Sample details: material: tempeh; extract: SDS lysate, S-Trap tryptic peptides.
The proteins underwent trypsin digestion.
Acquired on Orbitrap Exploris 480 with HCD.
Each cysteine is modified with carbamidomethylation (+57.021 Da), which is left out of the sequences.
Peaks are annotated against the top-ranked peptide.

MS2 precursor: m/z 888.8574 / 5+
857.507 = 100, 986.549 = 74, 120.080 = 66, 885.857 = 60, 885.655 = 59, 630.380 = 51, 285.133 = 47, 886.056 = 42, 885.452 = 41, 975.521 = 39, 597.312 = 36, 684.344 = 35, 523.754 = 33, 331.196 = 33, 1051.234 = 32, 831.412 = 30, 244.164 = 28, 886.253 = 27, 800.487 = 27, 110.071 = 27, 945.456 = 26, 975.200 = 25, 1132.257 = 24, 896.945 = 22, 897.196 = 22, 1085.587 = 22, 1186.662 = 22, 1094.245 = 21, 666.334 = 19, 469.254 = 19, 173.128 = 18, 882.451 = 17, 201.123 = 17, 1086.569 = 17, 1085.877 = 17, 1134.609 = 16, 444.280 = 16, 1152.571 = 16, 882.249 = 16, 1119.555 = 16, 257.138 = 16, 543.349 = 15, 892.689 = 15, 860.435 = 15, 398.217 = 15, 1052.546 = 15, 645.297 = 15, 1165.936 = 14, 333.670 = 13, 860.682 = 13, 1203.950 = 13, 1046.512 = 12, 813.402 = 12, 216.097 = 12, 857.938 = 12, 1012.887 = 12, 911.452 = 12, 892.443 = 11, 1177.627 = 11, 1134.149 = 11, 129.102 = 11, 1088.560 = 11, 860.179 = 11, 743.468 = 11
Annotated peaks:
- y2 +PK, 244.164
- y3 +S, 331.196
- y4 +I, 444.280
- y5 +V, 543.349
- y6 +S, 630.380
- y7 +L, 743.468
- y8 +G, 800.487
- y9 +G, 857.507
- y10 +E, 986.549
- y12 +TV, 1186.662
- y20(2+), 1085.587
- y22(2+) +SP, 1177.627
- y27(3+), 975.200
- y28(3+) +I, 1012.887
- y29(3+) +D, 1051.234
- y30(3+) +E, 1094.245
- y31(3+) +N, 1132.257
- y32(3+) +T, 1165.936
- y33(3+) +N, 1203.950
- b2 +HF, 285.133
- b3 +L, 398.217
- b4 +A, 469.254
- b5 +Q, 597.312
- b6 +S, 684.344
- b7 +F, 831.412
- b8 +N, 945.456
- b9(2+) +T, 523.754
- b11(2+) +NE, 645.297
- y1-H2O, 129.102
- b6-H2O, 666.334
- b6-H2O(2+), 333.670
- b7-H2O, 813.402
- a2, 257.138
- parent-NH3(5+), 885.452
- internal VT-CO, 173.128
- internal VT, 201.123
- internal QS, 216.097
- imm. H, 110.071
- imm. F, 120.080
- parent-NH3(5+) 13C, 885.655
- parent-NH3(5+) 13C2, 885.857
- parent-NH3(5+) 13C3, 886.056
Assignment: HFLAQSFNTNEDIAEKLQSPDDERKQIVTVEGGLSVISPK
Match probability: 99%
Modifications: none; Molecular formula: C194H311N53O66; Precursor error: -2.3 ppm; Explained intensity: 77%; Cleavages seen: 24 of 39; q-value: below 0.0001; Observed mass: 4439.251 Da; Stretches of unproven order: H1-F2, A14-Q18, S19-P20, D21-V28, T29-V30, P39-K40